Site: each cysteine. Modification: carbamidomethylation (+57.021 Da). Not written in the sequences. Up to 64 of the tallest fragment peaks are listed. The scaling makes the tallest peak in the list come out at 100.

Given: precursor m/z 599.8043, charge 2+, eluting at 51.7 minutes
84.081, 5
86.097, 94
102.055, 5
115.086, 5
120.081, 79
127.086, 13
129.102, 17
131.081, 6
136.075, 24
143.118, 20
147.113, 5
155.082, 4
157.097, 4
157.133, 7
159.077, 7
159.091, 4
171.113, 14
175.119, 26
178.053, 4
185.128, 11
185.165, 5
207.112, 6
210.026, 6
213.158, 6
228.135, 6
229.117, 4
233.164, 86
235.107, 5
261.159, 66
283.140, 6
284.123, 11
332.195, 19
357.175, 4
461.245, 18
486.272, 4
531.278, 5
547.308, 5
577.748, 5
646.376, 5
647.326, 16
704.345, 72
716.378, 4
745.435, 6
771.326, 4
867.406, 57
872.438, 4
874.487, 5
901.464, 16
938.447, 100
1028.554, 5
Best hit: FLAYGWSAQR 99%
Modifications: none; Chemical formula: C57H79N15O14; Monoisotopic mass: 1197.5931 Da; Mass error: +0.8 ppm; Matched intensity: 77%; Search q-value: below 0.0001; Protein's organism: Amycolatopsis mediterranei
Identified fragments:
86.097 imm(L/I)
120.081 imm(F)
131.081 internal SA-CO
136.075 imm(Y)
157.133 internal LA-CO
159.077 internal SA
159.091 imm(W)
175.119 y1
185.128 internal LA
207.112 internal AY-CO
233.164 a2
235.107 internal AY
261.159 b2
332.195 b3
461.245 y4
647.326 y5
704.345 y6
867.406 y7
938.447 y8

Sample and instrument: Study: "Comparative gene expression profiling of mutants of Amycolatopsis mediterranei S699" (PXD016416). Species of origin: Amycolatopsis mediterranei S699. Recorded for this sample: material: cells. Digest: trypsin. MS instrument: Q Exactive.